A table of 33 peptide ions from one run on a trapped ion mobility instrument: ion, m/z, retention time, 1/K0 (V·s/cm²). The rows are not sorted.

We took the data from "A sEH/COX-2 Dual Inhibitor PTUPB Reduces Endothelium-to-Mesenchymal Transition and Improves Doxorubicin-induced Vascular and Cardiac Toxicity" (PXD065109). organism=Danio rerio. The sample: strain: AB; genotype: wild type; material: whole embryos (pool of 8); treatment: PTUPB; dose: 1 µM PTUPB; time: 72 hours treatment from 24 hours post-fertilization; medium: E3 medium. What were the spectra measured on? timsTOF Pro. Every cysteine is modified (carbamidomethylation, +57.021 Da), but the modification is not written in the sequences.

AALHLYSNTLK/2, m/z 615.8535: 32.2 min, 1/K0 0.917
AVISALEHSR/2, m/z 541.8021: 27.6 min, 1/K0 0.870
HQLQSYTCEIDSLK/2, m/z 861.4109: 64.6 min, 1/K0 1.079
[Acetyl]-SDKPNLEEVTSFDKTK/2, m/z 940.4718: 62.2 min, 1/K0 1.120
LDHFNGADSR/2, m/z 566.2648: 20.6 min, 1/K0 0.861
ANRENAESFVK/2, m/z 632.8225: 22.8 min, 1/K0 0.913
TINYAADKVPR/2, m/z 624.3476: 25.9 min, 1/K0 0.928
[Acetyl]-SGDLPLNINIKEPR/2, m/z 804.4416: 61.2 min, 1/K0 1.063
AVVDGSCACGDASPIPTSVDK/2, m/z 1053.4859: 46.3 min, 1/K0 1.143
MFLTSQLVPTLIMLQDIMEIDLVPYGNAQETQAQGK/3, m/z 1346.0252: 69.0 min, 1/K0 1.167
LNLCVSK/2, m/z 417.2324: 28.6 min, 1/K0 0.741
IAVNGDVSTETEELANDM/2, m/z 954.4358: 48.4 min, 1/K0 1.098
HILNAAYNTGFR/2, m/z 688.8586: 67.9 min, 1/K0 0.935
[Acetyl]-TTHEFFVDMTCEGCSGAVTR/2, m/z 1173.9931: 61.1 min, 1/K0 1.199
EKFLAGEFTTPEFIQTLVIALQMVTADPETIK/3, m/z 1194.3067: 69.8 min, 1/K0 1.110
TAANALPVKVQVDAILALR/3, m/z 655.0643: 68.2 min, 1/K0 0.923
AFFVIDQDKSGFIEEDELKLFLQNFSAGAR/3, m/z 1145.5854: 68.6 min, 1/K0 1.106
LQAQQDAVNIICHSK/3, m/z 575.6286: 62.6 min, 1/K0 0.828
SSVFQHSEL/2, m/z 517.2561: 32.2 min, 1/K0 0.818
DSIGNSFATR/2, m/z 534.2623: 27.2 min, 1/K0 0.829
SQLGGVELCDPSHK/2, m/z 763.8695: 58.1 min, 1/K0 1.001
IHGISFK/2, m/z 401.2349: 28.0 min, 1/K0 0.718
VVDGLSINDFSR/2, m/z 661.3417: 58.8 min, 1/K0 0.919
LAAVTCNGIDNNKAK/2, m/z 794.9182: 24.2 min, 1/K0 1.066
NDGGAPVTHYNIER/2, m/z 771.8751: 26.3 min, 1/K0 0.991
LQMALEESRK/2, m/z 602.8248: 27.0 min, 1/K0 0.894
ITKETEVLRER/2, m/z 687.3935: 22.4 min, 1/K0 0.971
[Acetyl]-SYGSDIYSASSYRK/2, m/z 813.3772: 47.0 min, 1/K0 1.048
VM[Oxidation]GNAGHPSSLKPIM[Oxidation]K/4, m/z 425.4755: 21.9 min, 1/K0 0.772
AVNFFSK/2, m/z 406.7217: 33.6 min, 1/K0 0.734
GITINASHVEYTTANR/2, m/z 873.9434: 62.5 min, 1/K0 1.123
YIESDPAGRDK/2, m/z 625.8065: 19.6 min, 1/K0 0.894
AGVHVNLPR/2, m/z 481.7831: 28.4 min, 1/K0 0.818